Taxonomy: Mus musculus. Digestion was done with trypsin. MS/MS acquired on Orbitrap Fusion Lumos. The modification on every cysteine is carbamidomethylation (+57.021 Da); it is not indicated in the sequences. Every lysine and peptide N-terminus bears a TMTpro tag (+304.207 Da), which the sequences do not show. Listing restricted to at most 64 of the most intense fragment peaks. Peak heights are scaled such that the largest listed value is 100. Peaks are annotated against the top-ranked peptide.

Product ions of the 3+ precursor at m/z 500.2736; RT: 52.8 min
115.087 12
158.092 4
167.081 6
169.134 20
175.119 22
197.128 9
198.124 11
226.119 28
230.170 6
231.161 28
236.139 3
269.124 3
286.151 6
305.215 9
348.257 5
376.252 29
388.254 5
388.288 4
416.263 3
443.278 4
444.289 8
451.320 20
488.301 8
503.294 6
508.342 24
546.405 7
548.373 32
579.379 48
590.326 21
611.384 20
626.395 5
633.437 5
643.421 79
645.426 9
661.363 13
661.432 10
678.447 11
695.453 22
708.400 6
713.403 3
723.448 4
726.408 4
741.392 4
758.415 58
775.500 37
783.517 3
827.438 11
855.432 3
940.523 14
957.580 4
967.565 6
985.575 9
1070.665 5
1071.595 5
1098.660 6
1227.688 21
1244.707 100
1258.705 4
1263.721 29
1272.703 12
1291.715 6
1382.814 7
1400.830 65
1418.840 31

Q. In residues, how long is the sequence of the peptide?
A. 10 amino acid residues.

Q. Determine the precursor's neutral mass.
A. The expression (m/z − 1.00728) × 3 evaluates to 1497.799 Da.

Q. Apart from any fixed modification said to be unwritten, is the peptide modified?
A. Yes. Present: phosphorylation on S3.

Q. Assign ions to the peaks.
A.
y(1)	175.119
y(3)	416.263
y(4)	503.294
y(5)	590.326
y(6)	661.363
y(7)	758.415
b(1)²⁺	231.161
b(3)	741.392
y(1)-NH3	158.092
y(2)-NH3	286.151
y(8)-H3PO4	827.438
y(9)-H3PO4	940.523
b(3)-H3PO4	643.421
b(7)-H3PO4	985.575
b(8)-H3PO4	1098.660
a(2)	546.405
a(3)	713.403
cleaved tag	305.215

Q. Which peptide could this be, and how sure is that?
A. RIS(ph)PASSLQR
Confidence: very high
Other contenders: none

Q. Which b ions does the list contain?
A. b1 and b3.